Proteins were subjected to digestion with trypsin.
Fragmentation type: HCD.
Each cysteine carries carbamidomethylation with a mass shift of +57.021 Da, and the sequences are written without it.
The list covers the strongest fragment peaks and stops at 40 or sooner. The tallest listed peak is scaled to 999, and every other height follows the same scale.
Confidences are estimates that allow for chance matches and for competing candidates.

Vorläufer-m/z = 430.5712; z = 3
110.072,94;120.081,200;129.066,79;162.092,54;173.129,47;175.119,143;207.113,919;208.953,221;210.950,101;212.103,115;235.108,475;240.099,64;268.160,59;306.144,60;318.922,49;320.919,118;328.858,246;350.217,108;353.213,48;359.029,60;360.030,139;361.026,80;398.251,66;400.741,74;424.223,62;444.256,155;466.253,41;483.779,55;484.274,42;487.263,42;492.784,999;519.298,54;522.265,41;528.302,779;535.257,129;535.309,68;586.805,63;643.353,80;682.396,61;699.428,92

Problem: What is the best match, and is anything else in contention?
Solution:
#1 SFAPSTPLTGRR 0.99

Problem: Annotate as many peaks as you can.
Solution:
- y1, 175.119
- y6, 699.428
- y6(2+), 350.217
- y7(2+), 400.741
- y8(2+), 444.256
- y9(2+), 492.784
- y9(3+), 328.858
- y10(2+), 528.302
- b2, 235.108
- b3, 306.144
- y6-17, 682.396
- y9-18(2+), 483.779
- y9-17(2+), 484.274
- y10-18(2+), 519.298
- a2, 207.113
- immonium F, 120.081